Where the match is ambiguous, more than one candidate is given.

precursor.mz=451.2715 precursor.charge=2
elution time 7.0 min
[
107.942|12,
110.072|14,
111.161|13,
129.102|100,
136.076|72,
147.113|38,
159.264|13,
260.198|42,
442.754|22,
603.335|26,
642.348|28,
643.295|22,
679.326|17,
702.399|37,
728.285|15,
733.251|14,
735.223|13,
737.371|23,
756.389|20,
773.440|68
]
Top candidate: KAVVEDLK (99%)
Formula: C40H72N10O13; Error: +0.5 ppm; Explained intensity: 59%; Protein: Valine--tRNA ligase (valS, A0A4P9C404); Position in protein: 322-329; Observed mass: 900.528 Da
Peak assignments: {"y1": 147.113, "y2": 260.198, "y5": 603.335, "y6": 702.399, "y7": 773.440, "b6": 642.348, "y1-H2O": 129.102, "parent-NH3++": 442.754}

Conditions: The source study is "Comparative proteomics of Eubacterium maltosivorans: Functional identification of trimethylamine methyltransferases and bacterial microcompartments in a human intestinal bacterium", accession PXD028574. The analysed material came from Eubacterium maltosivorans. Experimental condition: material: cells; medium: basal medium with 2.5 g/L peptone and 2.5 g/L yeast extract; time: late exponential phase. The enzyme used for digestion was trypsin. The measurements used Orbitrap Exploris 480 as the mass spectrometer and HCD for fragmentation.